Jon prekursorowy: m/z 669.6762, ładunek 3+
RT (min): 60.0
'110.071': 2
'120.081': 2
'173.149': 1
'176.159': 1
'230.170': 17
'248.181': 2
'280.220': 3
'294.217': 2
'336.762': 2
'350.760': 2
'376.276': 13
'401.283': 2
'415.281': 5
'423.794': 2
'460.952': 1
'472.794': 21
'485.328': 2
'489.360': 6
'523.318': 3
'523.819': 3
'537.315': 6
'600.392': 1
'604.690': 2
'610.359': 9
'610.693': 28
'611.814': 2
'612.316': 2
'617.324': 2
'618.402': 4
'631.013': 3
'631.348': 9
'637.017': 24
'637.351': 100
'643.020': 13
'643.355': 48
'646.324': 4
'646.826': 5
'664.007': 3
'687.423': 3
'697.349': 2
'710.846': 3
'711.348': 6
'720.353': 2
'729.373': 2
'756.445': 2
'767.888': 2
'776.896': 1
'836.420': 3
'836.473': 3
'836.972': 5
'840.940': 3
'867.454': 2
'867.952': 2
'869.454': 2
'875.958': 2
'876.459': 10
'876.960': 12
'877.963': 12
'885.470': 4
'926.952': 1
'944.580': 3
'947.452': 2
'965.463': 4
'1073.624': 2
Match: [+229.1629]-K[+229.1629]LEDEC[+45.9877]S[+79.9663]ELK[+229.1629]
Reliability: secure
Alternatives: none in contention
PTMs: a TMT 6/10/11-plex tag on the N-terminus, a TMT 6/10/11-plex tag on K1, methylthio (MMTS) blocking on C6, phosphorylation on S7 and a TMT 6/10/11-plex tag on K10
Elemental formula: C74[13C]12H147N15[15N]3O29PS2
Precursor error: -0.3 ppm
Bonds covered: 9 of 9
Observed mass: 2006.007 Da
Ions assigned: 376.28 is y1; 489.36 is y2; 618.40 is y3; 294.22 is b1++; 350.76 is b2++; 415.28 is b3++; 944.58 is b4; 472.79 is b4++; 1073.62 is b5; 537.32 is b5++; 611.81 is b6++; 600.39 is y3-H2O; 687.42 is y4-H3PO4; 836.42 is y5-H3PO4; 965.46 is y6-H3PO4; 646.32 is b7-H3PO4++; 710.85 is b8-H3PO4++; 637.02 is precursor-H3PO4+++; 664.01 is precursor-NH3+++; 230.17 is whole tag; 612.32 is b6++ iso1; 646.83 is b7-H3PO4++ iso1; 711.35 is b8-H3PO4++ iso1

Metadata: Taxon: Mus musculus. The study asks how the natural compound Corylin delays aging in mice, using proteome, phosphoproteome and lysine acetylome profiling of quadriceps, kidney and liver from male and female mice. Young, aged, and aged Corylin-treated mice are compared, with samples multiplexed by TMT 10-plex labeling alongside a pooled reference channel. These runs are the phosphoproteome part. Recorded for this sample: strain: C57BL/6J; material: quadriceps muscle; extract: TiO2 phosphopeptide enrichment (acetyl-lysine flow-through); sex: male; mixed groups: young, aged, aged + Corylin, pooled reference. Peptides were generated by digestion with trypsin. MS/MS acquired on Orbitrap Fusion Lumos.